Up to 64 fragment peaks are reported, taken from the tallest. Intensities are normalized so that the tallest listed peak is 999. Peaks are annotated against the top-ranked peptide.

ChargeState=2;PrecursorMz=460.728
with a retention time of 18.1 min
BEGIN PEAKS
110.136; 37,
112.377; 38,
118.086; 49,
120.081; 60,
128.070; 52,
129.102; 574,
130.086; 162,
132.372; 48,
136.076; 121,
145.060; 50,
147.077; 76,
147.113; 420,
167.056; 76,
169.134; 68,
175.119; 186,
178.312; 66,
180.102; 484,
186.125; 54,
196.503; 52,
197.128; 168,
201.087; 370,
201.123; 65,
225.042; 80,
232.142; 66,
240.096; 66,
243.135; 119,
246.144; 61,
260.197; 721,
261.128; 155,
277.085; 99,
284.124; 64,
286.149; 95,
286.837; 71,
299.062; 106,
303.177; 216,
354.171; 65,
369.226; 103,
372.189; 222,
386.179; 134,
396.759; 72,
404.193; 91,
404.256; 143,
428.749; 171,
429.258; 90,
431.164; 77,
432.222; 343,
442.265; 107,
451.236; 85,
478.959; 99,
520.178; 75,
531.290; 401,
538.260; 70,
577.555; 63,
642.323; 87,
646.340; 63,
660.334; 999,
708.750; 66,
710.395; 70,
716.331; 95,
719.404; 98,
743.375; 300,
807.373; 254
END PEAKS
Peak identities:
660.334,y6+
531.290,y5+
432.222,y4+
743.375,y7-CH4SO+
807.373,y7+
372.189,y7-CH4SO++
303.177,y3+
175.119,y1+
197.128,b2-CH4SO+
261.128,b2+
286.149,y3-NH3+
404.193,y7++
642.323,y6-H2O+
232.142,y2+
Call: IM[+15.9949]EVEAGR (0.99)
PTMs: oxidation on M2 | Theoretical neutral mass: 919.4433 Da | Explained intensity: 37% | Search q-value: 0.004

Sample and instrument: The biological material was derived from Arabidopsis thaliana. Conditions of this sample: treatment: anti-FLAG immunoprecipitation. For digestion, trypsin was used. Fragment spectra were generated by HCD and measured on Orbitrap Fusion Lumos.